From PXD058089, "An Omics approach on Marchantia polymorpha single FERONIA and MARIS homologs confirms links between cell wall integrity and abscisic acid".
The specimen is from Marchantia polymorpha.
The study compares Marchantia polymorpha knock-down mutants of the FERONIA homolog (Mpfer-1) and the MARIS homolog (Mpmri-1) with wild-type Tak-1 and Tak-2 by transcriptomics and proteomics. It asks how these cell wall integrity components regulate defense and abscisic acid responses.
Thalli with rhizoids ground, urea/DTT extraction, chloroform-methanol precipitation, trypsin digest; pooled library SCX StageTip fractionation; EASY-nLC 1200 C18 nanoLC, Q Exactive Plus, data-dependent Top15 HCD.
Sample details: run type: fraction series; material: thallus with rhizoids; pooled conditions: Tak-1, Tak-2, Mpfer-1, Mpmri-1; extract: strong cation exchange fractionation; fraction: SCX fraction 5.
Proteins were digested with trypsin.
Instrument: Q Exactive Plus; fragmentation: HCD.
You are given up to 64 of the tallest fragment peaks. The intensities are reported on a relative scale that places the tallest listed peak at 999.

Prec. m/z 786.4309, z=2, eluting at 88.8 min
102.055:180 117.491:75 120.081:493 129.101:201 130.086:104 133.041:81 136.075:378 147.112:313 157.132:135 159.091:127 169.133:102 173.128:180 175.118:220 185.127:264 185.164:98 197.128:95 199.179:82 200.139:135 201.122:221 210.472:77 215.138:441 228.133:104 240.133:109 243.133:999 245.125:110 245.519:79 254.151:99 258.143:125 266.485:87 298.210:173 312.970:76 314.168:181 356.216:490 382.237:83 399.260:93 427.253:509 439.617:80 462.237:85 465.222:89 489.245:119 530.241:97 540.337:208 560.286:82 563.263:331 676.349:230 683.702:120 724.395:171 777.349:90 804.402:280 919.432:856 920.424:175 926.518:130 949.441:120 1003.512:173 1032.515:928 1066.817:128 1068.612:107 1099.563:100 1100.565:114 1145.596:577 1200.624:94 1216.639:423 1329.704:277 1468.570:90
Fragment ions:
147.112	y1
563.263	y5
676.349	y6
804.402	y7
919.432	y8
1032.515	y9
1145.596	y10
1216.639	y11
1329.704	y12
243.133	b2
356.216	b3
427.253	b4
540.337	b5
129.101	y1-H2O
130.086	y1-NH3
258.143	y2-H2O
215.138	a2
399.260	a4
157.132	int. LA-CO
173.128	int. IS-CO
185.127	int. LA
201.122	int. IS
298.210	int. LAL
314.168	int. ELA
102.055	E immonium
Match: LELALLDQISAEEK, confident, 99%
Intensity explained: 64%; Protein match: UTP--glucose-1-phosphate uridylyltransferase (AXG93_267s1180, A0A176VMI2); Organism: Marchantia polymorpha; Stretches of unproven order: L1-E2, S10-E13